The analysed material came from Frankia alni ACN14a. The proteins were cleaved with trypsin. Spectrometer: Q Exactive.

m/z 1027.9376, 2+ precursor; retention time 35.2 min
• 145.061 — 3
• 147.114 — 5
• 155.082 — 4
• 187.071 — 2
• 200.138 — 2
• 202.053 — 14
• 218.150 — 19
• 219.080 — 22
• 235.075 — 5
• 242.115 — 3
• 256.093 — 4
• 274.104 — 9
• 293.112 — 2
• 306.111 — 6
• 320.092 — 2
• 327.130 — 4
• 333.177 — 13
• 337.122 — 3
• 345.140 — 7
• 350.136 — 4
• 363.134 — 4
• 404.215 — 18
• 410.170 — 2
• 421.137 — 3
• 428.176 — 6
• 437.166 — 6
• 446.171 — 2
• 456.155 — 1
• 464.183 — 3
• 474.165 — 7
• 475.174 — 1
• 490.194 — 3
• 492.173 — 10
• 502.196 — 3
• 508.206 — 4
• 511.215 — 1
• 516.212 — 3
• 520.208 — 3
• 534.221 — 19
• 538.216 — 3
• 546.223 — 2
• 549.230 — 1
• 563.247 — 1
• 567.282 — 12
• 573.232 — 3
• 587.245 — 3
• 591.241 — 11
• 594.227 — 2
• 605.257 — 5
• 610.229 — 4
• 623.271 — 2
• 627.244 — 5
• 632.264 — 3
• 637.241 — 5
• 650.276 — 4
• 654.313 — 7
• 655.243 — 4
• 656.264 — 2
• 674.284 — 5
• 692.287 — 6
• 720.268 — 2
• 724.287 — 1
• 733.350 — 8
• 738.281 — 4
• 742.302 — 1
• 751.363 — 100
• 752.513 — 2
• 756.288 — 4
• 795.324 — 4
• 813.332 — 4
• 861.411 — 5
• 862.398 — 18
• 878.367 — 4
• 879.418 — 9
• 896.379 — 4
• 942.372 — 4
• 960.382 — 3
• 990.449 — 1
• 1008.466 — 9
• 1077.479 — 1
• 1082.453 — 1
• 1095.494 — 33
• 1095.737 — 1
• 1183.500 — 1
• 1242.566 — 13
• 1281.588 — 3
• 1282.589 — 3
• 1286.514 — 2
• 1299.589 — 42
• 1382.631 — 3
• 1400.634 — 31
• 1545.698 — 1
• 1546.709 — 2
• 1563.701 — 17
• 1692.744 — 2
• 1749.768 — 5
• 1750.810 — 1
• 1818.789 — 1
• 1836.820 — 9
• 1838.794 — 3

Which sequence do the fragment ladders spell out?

In neutral form, the 2+ precursor at m/z 1027.9376 has a mass of 2053.861 Da.

y ladder, read from the C-terminal end, beginning with water plus a proton (19.018):
y1 147.114: +128.096 = K
y2 218.150: +71.036 = A
y3 333.177: +115.027 = D
y4 404.215: +71.038 = A
y5 567.282: +163.067 = Y
y6 654.313: +87.031 = S
y7 751.363: +97.050 = P
y8 879.418: +128.055 = Q
y9 1008.466: +129.048 = E
y10 1095.494: +87.028 = S
y11 1242.566: +147.072 = F
y12 1299.589: +57.023 = G
y13 1400.634: +101.045 = T
y14 1563.701: +163.067 = Y
y15 1692.744: +129.043 = E
y16 1749.768: +57.024 = G
Mass difference, last y ion to MH+: 305.10 = a stretch of undetermined residues

b ladder, starting at 1.007 for a proton, read from the N-terminus:
b2 219.080: +218.073 = a gap (could be A + M(+15.99), or M + S, in either order)
b3 306.111: +87.031 = S
b4 363.134: +57.023 = G
b5 492.173: +129.039 = E
b6 655.243: +163.070 = Y
b7 756.288: +101.045 = T
b9 960.382: +204.094 = a gap (could be F + G, in either order)

Result: {218.073}SGEYTGFSEQPSYADAK, incomplete where a mass is shown.

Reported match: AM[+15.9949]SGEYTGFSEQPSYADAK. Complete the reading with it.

The gap of 218.073 is AM[+15.9949], calculated 218.073.
Calculated mass 2053.858 Da; observed 2053.861 Da.

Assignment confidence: confident
Peak identities: {"y1+ +K": 147.114, "y2+ +A": 218.150, "y3+ +D": 333.177, "y4+ +A": 404.215, "y5+ +Y": 567.282, "y6+ +S": 654.313, "y7+ +P": 751.363, "y8+ +Q": 879.418, "y9+ +E": 1008.466, "y10+ +S": 1095.494, "y11+ +F": 1242.566, "y12+ +G": 1299.589, "y13+ +T": 1400.634, "y14+ +Y": 1563.701, "y15+ +E": 1692.744, "y16+ +G": 1749.768, "b2+ +AM[+15.9949]": 219.080, "b3+ +S": 306.111, "b4+ +G": 363.134, "b5+ +E": 492.173, "b6+ +Y": 655.243, "b7+ +T": 756.288, "b9+ +GF": 960.382, "y2-H2O+": 200.138, "y7-H2O+": 733.350, "y8-H2O+": 861.411, "y8-NH3+": 862.398, "y9-H2O+": 990.449, "y10-H2O+": 1077.479, "y12-H2O+": 1281.588, "y13-H2O+": 1382.631, "y14-H2O+": 1545.698, "y17-H2O+": 1818.789, "b2-CH4SO+": 155.082, "b3-CH4SO+": 242.115, "b5-CH4SO+": 428.176, "b5-H2O+": 474.165, "b6-CH4SO+": 591.241, "b7-CH4SO+": 692.287, "b7-H2O+": 738.281, "b9-CH4SO+": 896.379, "b9-H2O+": 942.372, "b12-H2O+": 1286.514, "a5+": 464.183, "a6+": 627.244, "SG internal": 145.061, "GE internal": 187.071, "M[+15.9949]S internal": 235.075, "SGE-H2O internal": 256.093, "SGE internal": 274.104, "EY internal": 293.112, "SEQ-H2O internal": 327.130, "SEQ internal": 345.140, "GEY internal": 350.136, "M[+15.9949]SGE internal": 421.137, "SGEY internal": 437.166, "PSYAD internal": 534.221, "PSYADA internal": 605.257, "y12-H2O+ M+1": 1282.589, "y14-H2O+ M+1": 1546.709}